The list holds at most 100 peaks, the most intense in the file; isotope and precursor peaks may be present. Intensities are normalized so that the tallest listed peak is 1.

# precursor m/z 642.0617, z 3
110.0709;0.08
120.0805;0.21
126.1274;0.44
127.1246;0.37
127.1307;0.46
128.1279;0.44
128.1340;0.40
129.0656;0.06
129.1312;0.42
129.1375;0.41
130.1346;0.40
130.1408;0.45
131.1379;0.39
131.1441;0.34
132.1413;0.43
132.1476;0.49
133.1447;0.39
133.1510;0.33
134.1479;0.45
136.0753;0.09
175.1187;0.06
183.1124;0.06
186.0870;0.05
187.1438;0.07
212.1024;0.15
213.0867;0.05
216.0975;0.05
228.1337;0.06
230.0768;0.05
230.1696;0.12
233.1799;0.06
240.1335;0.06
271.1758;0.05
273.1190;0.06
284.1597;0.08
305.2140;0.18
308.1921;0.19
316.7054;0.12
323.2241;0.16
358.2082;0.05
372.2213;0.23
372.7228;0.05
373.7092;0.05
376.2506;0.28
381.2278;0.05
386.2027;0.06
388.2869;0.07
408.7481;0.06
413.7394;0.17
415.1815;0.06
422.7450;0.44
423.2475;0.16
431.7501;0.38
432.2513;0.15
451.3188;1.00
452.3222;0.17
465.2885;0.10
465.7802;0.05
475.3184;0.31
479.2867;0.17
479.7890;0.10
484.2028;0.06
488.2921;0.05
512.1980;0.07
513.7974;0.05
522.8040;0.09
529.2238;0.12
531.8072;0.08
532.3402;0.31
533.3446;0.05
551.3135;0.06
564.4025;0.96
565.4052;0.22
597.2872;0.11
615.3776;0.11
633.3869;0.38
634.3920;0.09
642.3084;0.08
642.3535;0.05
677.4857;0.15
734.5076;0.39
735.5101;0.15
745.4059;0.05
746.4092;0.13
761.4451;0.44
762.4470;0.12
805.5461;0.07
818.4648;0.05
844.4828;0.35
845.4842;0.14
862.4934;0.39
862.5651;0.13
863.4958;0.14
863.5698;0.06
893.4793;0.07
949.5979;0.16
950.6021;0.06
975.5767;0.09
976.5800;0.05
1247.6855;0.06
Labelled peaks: 126.13 (reporter ion); 127.12 (reporter ion); 127.13 (reporter ion); 128.13 (reporter ion); 128.13 (reporter ion); 129.07 (int(GA)); 129.13 (reporter ion); 129.14 (reporter ion); 130.13 (reporter ion); 130.14 (reporter ion); 131.14 (reporter ion); 131.14 (reporter ion); 132.14 (reporter ion); 132.15 (reporter ion); 133.14 (reporter ion); 133.15 (reporter ion); 134.15 (reporter ion); 186.09 (int(GAG)); 216.10 (int(SGA)); 273.12 (int(SGAG)); 305.21 (tag ion); 376.25 (b1); 386.20 (int(VGTQ)); 451.32 (y1); 452.32 (y1 isotope); 475.32 (b2); 532.34 (b3); 533.34 (b3 isotope); 564.40 (y2); 565.41 (y2 isotope); 615.38 (b4-H2O); 633.39 (b4); 634.39 (b4 isotope); 677.49 (y3); 734.51 (y4); 735.51 (y4 isotope); 761.45 (b5); 762.45 (b5 isotope); 805.55 (y5); 844.48 (b6-H2O); 845.48 (b6-H2O isotope); 862.49 (b6); 862.57 (y6); 863.50 (b6 isotope); 863.57 (y6 isotope); 949.60 (y7); 950.60 (y7 isotope); 975.58 (b7); 976.58 (b7 isotope); 1247.69 (b11)
What it could be:
* [+304.2071]-AVGTQTLSGAGLLK[+304.2071], 0.99
Modified residues: a TMTpro tag on the N-terminus and a TMTpro tag on K14 | Elemental formula: C73[13C]14H152N18[15N]4O25 | Theoretical neutral mass: 1923.1650 Da | Error: -0.9 ppm | Explained intensity: 73% | Cleavages seen: 13 of 13 | Protein: Sorting nexin-1 (SNX1, Q13596) | Position in protein: 273-286 | Protein's organism: Homo sapiens

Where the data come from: The sample analysed here came from Homo sapiens. The digesting enzyme was trypsin. The instrument in this experiment was Orbitrap Exploris 480; ions were fragmented by HCD.